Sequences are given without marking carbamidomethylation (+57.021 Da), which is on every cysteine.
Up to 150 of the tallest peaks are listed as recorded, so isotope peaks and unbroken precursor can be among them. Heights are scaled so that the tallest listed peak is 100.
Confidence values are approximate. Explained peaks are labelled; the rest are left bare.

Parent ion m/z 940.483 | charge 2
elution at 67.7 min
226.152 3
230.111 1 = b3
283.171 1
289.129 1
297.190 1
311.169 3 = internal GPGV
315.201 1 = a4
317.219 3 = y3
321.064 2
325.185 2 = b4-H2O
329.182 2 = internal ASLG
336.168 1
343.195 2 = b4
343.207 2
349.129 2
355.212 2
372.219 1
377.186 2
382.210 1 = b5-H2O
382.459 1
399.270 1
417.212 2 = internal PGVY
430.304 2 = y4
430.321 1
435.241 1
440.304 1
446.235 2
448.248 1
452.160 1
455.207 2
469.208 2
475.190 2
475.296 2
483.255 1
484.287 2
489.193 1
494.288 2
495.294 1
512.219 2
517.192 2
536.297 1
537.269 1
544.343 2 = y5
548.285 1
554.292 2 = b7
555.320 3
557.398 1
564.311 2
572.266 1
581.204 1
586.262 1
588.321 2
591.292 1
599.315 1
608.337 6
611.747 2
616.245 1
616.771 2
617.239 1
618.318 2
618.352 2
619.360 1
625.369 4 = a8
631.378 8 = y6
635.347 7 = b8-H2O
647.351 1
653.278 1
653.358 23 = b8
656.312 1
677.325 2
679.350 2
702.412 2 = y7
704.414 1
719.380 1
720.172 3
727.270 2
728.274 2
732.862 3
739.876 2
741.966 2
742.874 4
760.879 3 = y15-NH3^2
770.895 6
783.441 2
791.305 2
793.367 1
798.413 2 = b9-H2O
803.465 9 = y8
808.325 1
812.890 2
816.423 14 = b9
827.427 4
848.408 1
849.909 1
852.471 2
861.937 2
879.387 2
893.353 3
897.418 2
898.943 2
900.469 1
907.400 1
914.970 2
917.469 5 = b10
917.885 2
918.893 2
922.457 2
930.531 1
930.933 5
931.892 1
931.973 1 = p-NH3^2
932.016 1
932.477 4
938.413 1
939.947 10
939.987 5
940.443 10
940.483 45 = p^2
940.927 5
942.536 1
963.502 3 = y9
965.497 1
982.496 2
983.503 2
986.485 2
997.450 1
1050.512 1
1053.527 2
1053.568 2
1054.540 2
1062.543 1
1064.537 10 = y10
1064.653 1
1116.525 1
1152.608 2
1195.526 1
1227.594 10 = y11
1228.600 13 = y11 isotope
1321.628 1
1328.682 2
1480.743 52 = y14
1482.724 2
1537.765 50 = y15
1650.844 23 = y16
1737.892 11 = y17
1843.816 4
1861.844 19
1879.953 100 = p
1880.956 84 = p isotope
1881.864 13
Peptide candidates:
#1 AASLGPGVYTCTASNILGK | 99%
PTMs: only the fixed ones
Formula: C81H134N22O27S
Intensity explained: 65%
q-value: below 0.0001

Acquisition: enzyme=trypsin. What were the spectra measured on? timsTOF Pro.